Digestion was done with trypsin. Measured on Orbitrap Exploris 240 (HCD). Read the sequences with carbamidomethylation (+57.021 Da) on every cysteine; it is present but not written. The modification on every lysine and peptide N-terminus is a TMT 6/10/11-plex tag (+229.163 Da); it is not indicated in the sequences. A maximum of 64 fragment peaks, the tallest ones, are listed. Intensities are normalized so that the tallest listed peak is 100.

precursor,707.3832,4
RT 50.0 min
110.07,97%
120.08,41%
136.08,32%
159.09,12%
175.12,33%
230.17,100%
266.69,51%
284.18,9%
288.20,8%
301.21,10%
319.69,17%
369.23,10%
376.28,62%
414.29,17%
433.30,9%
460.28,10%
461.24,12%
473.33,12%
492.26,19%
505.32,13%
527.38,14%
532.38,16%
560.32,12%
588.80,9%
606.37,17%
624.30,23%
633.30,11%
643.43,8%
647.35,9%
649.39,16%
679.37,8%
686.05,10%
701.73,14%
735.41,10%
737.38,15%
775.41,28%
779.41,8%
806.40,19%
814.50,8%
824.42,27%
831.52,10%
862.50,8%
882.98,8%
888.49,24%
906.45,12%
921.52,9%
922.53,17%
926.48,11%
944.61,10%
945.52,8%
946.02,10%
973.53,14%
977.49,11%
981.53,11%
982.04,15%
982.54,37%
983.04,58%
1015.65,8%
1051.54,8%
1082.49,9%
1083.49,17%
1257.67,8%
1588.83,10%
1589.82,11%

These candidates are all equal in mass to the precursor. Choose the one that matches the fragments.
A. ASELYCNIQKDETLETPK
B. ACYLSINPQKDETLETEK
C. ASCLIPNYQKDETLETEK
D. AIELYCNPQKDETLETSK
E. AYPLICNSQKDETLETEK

B, that is, ACYLSINPQKDETLETEK.

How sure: 99%
Peak identities: y1 at 376.28, y2 at 505.32, y3 at 606.37, y4 at 735.41, y11++ at 888.49, y12++ at 945.52, b1 at 301.21, b2 at 461.24, b3 at 624.30, b4 at 737.38, b5 at 824.42, b7 at 1051.54, y8-NH3++ at 588.80, b5-H2O at 806.40, imm Y at 136.08, whole tag at 230.17, y12++ iso1 at 946.02